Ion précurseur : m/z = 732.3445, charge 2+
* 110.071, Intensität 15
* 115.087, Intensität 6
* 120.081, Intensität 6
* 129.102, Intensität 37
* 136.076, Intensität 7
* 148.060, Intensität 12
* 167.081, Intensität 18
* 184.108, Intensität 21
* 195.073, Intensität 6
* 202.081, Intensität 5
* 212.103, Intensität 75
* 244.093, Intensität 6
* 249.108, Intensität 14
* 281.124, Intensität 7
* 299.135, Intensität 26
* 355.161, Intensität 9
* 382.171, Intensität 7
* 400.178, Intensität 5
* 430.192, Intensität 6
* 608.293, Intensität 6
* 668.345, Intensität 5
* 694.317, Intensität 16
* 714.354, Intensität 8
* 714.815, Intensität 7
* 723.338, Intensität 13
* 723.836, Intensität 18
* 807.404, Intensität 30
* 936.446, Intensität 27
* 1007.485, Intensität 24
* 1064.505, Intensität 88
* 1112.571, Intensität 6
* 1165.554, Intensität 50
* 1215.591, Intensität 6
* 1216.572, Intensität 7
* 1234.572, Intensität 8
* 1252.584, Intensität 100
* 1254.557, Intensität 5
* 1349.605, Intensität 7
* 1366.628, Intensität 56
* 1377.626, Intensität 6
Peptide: PNSTGAEIRSVCTE
P(correct): 99%
Mods: none
Chemical formula: C58H98N18O24S
Bonds covered: 11 of 13
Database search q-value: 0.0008
Stretches of unproven order: R9-V11
Marked peaks:
y1+ 148.06
a2+ 184.11
internal NS 202.08
b2+ 212.10
y2+ 249.11
b3-H2O+ 281.12
b3+ 299.14
b4-H2O+ 382.17
b4+ 400.18
b12++ 608.29
y6+ 694.32
precursor-H2O++ 723.34
precursor-NH3++ 723.84
y7+ 807.40
y8+ 936.45
y9+ 1007.49
y10+ 1064.51
b11+ 1112.57
y11+ 1165.55
y12-H2O+ 1234.57
y12+ 1252.58
y13-NH3+ 1349.61
y13+ 1366.63

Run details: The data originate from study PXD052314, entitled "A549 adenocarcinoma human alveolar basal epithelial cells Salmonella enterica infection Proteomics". Organisms in this study: Escherichia coli and Homo sapiens. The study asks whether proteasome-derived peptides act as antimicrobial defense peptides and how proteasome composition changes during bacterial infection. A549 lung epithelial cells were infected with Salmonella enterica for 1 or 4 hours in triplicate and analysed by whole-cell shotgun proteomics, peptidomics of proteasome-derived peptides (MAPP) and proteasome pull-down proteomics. The sample: strain: A549; material: cells. The peptides were not produced by a protease digestion step. Spectra were acquired by HCD fragmentation; the instrument was Orbitrap Exploris 480.